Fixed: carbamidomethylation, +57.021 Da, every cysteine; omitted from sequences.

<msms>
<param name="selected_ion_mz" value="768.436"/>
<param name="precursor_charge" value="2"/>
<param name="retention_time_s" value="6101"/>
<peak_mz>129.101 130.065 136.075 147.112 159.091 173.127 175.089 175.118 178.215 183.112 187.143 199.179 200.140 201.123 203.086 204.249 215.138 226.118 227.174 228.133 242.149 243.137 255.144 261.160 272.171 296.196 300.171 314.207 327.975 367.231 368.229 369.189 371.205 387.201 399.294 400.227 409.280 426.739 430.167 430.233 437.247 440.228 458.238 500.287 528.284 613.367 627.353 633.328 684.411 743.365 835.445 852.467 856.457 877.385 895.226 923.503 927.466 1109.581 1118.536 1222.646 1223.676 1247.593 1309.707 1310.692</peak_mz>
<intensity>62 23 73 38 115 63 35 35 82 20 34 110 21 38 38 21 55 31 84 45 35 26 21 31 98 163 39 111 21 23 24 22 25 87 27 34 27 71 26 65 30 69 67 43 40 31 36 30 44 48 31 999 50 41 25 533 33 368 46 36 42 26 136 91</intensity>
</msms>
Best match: LLSLWAPQVQQPR
Conf.: 99%
Modified residues: none; Elemental formula: C71H114N20O18; Bonds covered: 10 of 12; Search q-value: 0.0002; Protein: Peroxisomal N(1)-acetyl-spermine/spermidine oxidase (PAOX, Q6QHF9); Position in protein: 496-508; Protein's organism: Homo sapiens; Order not shown by the fragments: P7-Q8
Identified fragments:
159.09: immonium W
173.13: LS-CO internal
175.12: y1
183.11: LS-H2O internal
199.18: a2
200.14: QV-CO internal
201.12: LS internal
226.12: PQ internal
227.17: b2
228.13: QV internal
255.14: y2-NH3
272.17: y2
296.20: b3-H2O
300.17: LW internal
314.21: b3
369.19: SLW-H2O internal
371.21: LWA internal
387.20: SLW internal
400.23: y3
409.28: b4-H2O
426.74: y7 2+
458.24: SLWA internal
500.29: LSLW internal
528.28: y4
613.37: b5
627.35: y5
684.41: b6
835.45: y7-NH3
852.47: y7
923.50: y8
1109.58: y9
1222.65: y10
1309.71: y11

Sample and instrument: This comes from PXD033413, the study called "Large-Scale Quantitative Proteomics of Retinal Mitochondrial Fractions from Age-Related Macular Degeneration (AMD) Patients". The sample originates from Homo sapiens. Experimental condition: material: retinal pigment epithelium, organelle-enriched fraction; clinical group: no AMD (Minnesota Grading System stage 1). Cleaved with trypsin. MS used: Orbitrap Fusion Lumos.